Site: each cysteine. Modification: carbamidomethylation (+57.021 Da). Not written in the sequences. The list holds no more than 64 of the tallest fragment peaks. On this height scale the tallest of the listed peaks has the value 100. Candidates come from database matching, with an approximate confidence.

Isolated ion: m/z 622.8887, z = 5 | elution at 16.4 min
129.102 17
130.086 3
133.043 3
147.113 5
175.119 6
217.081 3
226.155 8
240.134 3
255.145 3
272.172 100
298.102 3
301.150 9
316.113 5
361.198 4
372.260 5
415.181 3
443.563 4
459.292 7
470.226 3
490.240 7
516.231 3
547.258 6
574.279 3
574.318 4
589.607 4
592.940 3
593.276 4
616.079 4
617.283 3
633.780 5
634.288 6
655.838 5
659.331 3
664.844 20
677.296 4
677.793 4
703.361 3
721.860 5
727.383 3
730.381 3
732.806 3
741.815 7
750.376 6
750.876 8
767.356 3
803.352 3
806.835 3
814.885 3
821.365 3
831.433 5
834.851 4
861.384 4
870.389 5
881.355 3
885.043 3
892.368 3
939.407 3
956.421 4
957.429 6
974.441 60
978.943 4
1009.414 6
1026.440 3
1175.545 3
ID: RGFEGSCSQKESEEGNPVRGSEEDSPKK
Estimated probability: 0.99
PTMs: only the fixed ones; Chemical formula: C125H200N40O51S; Intensity explained: 38%; Stretches of unproven order: R1-F3, C7-S8, K10-E11, P17-E22, P26-K27
Fragment matches: y(1) +K = 147.113, y(3) +PK = 372.260, y(4) +S = 459.292, y(5) +D = 574.318, y(6) +E = 703.361, y(12) 2+ = 664.844, y(12) 3+ = 443.563, y(13) 2+ +N = 721.860, y(14) 2+ +G = 750.376, b(3) +RGF = 361.198, b(4) +E = 490.240, b(5) +G = 547.258, b(6) +S = 634.288, b(8) +CS = 881.355, b(9) +Q = 1009.414, b(11) 2+ +KE = 633.780, b(12) 2+ +S = 677.296, b(13) 2+ +E = 741.815, b(15) 2+ +EG = 834.851, b(22) 3+ = 803.352, y(1)-H2O = 129.102, y(1)-NH3 = 130.086, y(12)-H2O 2+ = 655.838, y(18)-NH3 2+ = 978.943, b(13)-H2O 2+ = 732.806, EEG-H2O internal = 298.102, EEG internal = 316.113, imm(C(cam)) = 133.043, b(12) 2+ isotope = 677.793, y(14) 2+ isotope = 750.876

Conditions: The analysed material came from Homo sapiens. Protease for the digest: trypsin. Dissociation method: HCD.